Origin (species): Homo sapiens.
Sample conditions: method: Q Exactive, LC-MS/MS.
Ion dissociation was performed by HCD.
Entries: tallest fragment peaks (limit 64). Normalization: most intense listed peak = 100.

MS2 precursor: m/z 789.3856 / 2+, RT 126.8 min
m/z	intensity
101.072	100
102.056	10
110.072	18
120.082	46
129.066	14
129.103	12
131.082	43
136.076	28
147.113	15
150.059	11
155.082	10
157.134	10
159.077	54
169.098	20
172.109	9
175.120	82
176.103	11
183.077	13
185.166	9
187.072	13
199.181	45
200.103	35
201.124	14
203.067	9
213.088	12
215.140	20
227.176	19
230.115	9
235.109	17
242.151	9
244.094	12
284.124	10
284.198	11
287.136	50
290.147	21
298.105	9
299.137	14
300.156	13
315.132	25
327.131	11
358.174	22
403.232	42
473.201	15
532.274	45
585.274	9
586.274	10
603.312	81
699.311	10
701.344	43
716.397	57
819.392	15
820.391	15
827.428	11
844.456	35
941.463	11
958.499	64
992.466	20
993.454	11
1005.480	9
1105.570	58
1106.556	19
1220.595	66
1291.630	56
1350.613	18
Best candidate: SAQADFNQLAELDR
Assignment confidence: firm, 99%
PTMs: none; Elemental formula: C66H104N20O25; Precursor mass error: +5.4 ppm; Share of listed intensity explained: 67%; From protein: Spectrin alpha chain, non-erythrocytic 1 (SPTAN1, Q13813); Protein's organism: Homo sapiens; Observed mass: 1576.757 Da; Residues the ladder does not order: S1-A2
Peak assignments:
101.072	100	imm(Q)
102.056	10	imm(E)
110.072	18	?
120.082	46	imm(F)
129.066	14	?
129.103	12	?
131.082	43	a2
136.076	28	?
147.113	15	?
150.059	11	?
155.082	10	?
157.134	10	?
159.077	54	b2
169.098	20	?
172.109	9	int AQ-CO
175.120	82	y1
176.103	11	?
183.077	13	?
185.166	9	?
187.072	13	int AD
199.181	45	?
200.103	35	int AQ
201.124	14	?
203.067	9	?
213.088	12	?
215.140	20	?
227.176	19	?
230.115	9	?
235.109	17	?
242.151	9	int QL
244.094	12	?
284.124	10	?
284.198	11	?
287.136	50	b3
290.147	21	y2
298.105	9	?
299.137	14	?
300.156	13	?
315.132	25	int QAD
327.131	11	?
358.174	22	b4
403.232	42	y3
473.201	15	b5
532.274	45	y4
585.274	9	?
586.274	10	?
603.312	81	y5
699.311	10	?
701.344	43	y12-H2O++
716.397	57	y6
819.392	15	?
820.391	15	?
827.428	11	y7-NH3
844.456	35	y7
941.463	11	?
958.499	64	y8
992.466	20	?
993.454	11	?
1005.480	9	?
1105.570	58	y9
1106.556	19	?
1220.595	66	y10
1291.630	56	y11
1350.613	18	?